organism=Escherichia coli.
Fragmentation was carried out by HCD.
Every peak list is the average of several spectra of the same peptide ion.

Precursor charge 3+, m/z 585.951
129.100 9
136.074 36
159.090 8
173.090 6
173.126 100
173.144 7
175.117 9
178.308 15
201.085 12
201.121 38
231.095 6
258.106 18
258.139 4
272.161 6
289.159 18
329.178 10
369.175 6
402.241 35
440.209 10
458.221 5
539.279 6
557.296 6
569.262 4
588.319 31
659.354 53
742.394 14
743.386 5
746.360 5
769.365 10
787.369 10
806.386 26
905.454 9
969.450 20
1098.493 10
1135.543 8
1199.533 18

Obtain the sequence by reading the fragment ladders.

Precursor (3+) at m/z 585.951: neutral mass 1754.831 Da.

y series, read from the C-terminus, starting from water plus a proton (19.018):
y1 175.117: +156.099 = R
y2 289.159: +114.042 = N
y3 402.241: +113.082 = L/I
y4 588.319: +186.078 = W
y5 659.354: +71.035 = A
y6 806.386: +147.032 = M(+15.99)
y7 969.450: +163.064 = Y
y8 1098.493: +129.043 = E
y9 1199.533: +101.040 = T
Intact peptide (MH+) less the final y ion: 556.31 = a gap, left open

b ions, from the N-terminus, starting at a proton (1.007):
b2 201.121: +200.114 = a gap that may be L/I + S, or T + V (this step gives no order)
b3 272.161: +71.040 = A
b? 458.221: +186.060 = a gap that may be W, or A + D, or E + G (this step gives no order)
b? 787.369: +329.148 = a gap, left open

The complement of y 1199.533 lies 99.09 from b 458.221: V

Combined: <gap 200.114>A<gap 186.060>VTEYM[Oxidation]AWLNR. These steps give only the mass of each gap. Each L may be isoleucine.

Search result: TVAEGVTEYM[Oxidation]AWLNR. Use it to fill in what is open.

The gap of 200.114 is TV, calculated 200.116.
The gap of 186.060 is EG, calculated 186.064.
The whole peptide comes to 1754.830 Da, against 1754.831 measured.

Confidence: high
Interpreted peaks: 136.074 (Y immonium); 159.090 (W immonium); 173.090 (internal AE-CO); 173.126 (a2); 175.117 (y1); 201.085 (internal AE); 201.121 (b2); 231.095 (internal TE); 258.106 (internal AEG); 258.139 (internal GVT); 272.161 (b3); 289.159 (y2); 402.241 (y3); 440.209 (b5-H2O); 458.221 (b5); 539.279 (b6-H2O); 588.319 (y4); 659.354 (y5); 742.394 (y6-CH4SO); 743.386 (y6-CH4SO 13C); 769.365 (b8-H2O); 787.369 (b8); 806.386 (y6); 905.454 (y7-CH4SO); 969.450 (y7); 1098.493 (y8); 1135.543 (y9-CH4SO); 1199.533 (y9)